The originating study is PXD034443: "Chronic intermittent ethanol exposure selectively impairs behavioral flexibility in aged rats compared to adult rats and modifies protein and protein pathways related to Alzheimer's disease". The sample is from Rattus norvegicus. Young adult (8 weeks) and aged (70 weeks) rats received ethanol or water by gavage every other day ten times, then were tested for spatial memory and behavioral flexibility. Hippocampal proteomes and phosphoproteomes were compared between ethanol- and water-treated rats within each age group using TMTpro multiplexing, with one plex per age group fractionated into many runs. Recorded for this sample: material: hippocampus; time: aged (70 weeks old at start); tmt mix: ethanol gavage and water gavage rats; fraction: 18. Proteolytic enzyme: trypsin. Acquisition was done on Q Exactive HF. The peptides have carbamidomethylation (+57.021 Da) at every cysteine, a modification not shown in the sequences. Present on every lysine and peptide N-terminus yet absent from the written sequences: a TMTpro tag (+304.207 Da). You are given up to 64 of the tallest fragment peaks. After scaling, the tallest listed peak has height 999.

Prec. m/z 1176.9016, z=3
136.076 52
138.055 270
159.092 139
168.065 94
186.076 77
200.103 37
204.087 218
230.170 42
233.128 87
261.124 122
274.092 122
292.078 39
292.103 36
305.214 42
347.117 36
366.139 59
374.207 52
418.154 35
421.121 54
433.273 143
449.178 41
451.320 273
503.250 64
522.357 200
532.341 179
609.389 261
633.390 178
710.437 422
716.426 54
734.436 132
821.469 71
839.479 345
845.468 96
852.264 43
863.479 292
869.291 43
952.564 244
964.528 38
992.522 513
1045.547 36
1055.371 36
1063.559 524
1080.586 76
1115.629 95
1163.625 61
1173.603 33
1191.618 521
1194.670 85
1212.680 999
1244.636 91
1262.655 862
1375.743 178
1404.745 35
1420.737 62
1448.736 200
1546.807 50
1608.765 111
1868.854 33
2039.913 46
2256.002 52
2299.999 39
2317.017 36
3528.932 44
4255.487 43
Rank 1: QVTTEEAQAWCMENGNYPYLETSAK
Probability: 0.99
Calculated mass: 3527.6834 Da
Error: -0.1 ppm
Intensity explained: 87%
Backbone bonds with an ion: 23 of 24
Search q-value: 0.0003
From protein: small monomeric GTPase (Rab9b, D3ZP15)
Location: 132-156
Measured neutral mass: 3527.683 Da
Interpreted peaks: 451.320 y1 | 522.357 y2 | 609.389 y3 | 710.437 y4 | 839.479 y5 | 952.564 y6 | 1115.629 y7 | 1212.680 y8 | 1375.743 y9 | 1546.807 y11 | 433.273 b1 | 532.341 b2 | 633.390 b3 | 734.436 b4 | 863.479 b5 | 992.522 b6 | 1063.559 b7 | 1191.618 b8 | 1262.655 b9 | 1448.736 b10 | 1608.765 b11 | 1868.854 b13 | 2039.913 b15 | 2317.017 b17 | 821.469 y5-18 | 1194.670 y8-18 | 716.426 b4-18 | 845.468 b5-18 | 1045.547 b7-18 | 1173.603 b8-18 | 1244.636 b9-18 | 2299.999 b17-17 | 964.528 a6 | 1163.625 a8 | 1420.737 a10 | 200.103 int AQ | 233.128 int YP-28 | 261.124 int YP | 292.078 int CM | 347.117 int WC | 374.207 int PYL | 418.154 int AWC | 421.121 int CME | 449.178 int NGNY | 503.250 int PYLE | 136.076 immonium Y | 159.092 immonium W | 305.214 intact tag